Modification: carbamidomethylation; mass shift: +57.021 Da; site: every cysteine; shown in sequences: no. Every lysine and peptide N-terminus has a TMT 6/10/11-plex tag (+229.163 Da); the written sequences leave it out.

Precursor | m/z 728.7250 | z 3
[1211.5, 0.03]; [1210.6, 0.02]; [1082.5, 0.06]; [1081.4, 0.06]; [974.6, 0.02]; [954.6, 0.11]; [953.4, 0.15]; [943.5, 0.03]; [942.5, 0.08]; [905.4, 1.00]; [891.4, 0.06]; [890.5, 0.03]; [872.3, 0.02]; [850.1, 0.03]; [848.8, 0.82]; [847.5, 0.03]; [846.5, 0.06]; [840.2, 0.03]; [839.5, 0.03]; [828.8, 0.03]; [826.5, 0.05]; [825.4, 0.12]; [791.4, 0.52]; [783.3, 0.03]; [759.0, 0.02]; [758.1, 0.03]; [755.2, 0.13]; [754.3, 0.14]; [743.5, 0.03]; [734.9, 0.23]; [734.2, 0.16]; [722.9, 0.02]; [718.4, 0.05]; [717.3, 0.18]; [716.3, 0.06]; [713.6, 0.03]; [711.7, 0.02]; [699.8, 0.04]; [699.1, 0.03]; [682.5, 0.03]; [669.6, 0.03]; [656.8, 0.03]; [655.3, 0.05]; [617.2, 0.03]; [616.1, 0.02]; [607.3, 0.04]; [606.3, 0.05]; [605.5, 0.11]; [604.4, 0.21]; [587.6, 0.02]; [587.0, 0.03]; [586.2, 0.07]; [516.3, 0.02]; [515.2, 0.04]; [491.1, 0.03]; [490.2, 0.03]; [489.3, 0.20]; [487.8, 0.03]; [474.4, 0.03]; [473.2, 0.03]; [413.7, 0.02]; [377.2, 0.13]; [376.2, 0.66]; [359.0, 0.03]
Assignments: {"376.2": "y1 +K", "489.3": "y2 +I", "604.4": "y3 +D", "717.3": "y4 +L", "846.5": "y5 +E", "974.6": "y6 +Q", "487.8": "y6²⁺", "655.3": "b3 +FDY", "754.3": "b4 +V", "825.4": "b5 +A", "953.4": "b6 +Q", "1210.6": "b8 +QE", "734.2": "b10²⁺ +QE", "848.8": "b12²⁺ +LD", "905.4": "b13²⁺ +I", "490.2": "y2 13C", "605.5": "y3 13C", "718.4": "y4 13C", "826.5": "b5 13C", "847.5": "y5 13C"}
Top candidate: FDYVAQQEQELDIK
Probability: 0.99
Molecular formula: C93[13C]8H156N20[15N]2O31 | Calculated mass: 2183.1516 Da | Precursor mass error: +0.7 ppm | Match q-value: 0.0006 | Residues the ladder does not order: F1-Y3, Q7-E8

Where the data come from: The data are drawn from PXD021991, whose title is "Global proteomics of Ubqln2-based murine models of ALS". The study's record names Homo sapiens and Mus musculus. Experimental condition: material: hippocampus; tmt channels: Ubqln2 knockout and wild type littermates mixed; method: TMT10-plex SPS-MS3, Orbitrap Fusion; fraction: 2. Digest: trypsin. The method of fragmentation was CID. Fragment tolerance: 0.5 m/z.